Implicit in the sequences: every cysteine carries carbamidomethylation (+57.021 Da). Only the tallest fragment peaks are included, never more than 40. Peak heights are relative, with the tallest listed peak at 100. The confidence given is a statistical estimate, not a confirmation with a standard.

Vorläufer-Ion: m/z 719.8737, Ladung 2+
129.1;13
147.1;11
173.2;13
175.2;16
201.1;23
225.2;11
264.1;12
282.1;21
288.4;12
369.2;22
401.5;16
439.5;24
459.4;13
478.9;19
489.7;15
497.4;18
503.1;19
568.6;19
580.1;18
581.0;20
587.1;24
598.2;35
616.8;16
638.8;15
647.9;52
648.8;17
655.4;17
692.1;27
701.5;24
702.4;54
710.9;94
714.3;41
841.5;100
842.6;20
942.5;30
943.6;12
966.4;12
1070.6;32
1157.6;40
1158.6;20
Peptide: GSHSQTPQIQSIR
Estimated probability: 99%
Also possible: none
Modifications: none
Elemental formula: C59H99N21O21
Theoretical neutral mass: 1437.7324 Da
Error: +0.3 ppm
Matched intensity: 53%
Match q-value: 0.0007
Cleavage: one end was not made by the enzyme
Explained peaks: {"175.2": "y1", "264.1": "b3-H2O", "282.1": "b3", "369.2": "b4", "497.4": "b5", "598.2": "b6", "638.8": "y11-H2O++", "647.9": "y11++", "710.9": "prec-H2O++", "841.5": "y7", "842.6": "y7 isotope", "942.5": "y8", "943.6": "y8 isotope", "1070.6": "y9", "1157.6": "y10", "1158.6": "y10 isotope"}

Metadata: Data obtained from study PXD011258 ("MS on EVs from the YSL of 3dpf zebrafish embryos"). Sample organism: Danio rerio. Conditions of this sample: material: extracellular vesicles. The sample was digested using trypsin. Instrument and fragmentation method: LTQ Orbitrap, HCD. Fragments were measured at unit resolution, so match them within 0.5 m/z.